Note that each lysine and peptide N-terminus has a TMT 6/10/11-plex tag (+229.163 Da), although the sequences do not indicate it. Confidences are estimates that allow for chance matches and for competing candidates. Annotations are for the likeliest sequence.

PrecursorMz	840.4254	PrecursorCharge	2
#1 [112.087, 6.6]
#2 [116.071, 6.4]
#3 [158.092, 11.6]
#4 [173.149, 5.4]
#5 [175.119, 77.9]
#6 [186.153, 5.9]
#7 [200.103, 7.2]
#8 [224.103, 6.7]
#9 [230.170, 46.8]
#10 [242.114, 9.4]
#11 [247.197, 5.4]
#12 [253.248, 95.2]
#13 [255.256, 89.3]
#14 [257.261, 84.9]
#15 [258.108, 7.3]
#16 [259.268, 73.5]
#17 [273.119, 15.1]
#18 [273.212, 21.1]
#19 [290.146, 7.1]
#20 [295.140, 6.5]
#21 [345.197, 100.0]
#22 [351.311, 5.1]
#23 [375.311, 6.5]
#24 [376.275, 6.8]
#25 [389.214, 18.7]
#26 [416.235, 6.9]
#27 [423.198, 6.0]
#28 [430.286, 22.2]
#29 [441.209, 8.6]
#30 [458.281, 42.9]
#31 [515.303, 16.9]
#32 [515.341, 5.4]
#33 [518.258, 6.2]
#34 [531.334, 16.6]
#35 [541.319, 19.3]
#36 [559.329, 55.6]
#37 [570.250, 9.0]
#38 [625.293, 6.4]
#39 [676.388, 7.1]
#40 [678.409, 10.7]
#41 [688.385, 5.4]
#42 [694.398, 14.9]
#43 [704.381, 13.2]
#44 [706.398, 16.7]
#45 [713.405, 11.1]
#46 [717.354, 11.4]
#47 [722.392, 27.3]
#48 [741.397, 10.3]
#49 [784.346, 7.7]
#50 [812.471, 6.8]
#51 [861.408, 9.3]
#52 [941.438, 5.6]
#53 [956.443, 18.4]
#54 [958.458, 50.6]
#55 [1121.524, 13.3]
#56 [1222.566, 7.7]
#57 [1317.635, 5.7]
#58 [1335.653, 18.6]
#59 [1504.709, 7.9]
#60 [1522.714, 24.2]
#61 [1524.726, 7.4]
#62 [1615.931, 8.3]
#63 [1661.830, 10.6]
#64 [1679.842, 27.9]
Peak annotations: no ion series assigned
Candidate sequences: unassigned

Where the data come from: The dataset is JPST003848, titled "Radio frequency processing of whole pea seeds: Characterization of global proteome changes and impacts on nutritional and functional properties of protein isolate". Source organism: Lathyrus oleraceus subsp. oleraceus. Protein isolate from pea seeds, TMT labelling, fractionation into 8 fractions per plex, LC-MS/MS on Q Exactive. Sample conditions: material: seed protein isolate. Protease used: trypsin. Spectrometer: Q Exactive.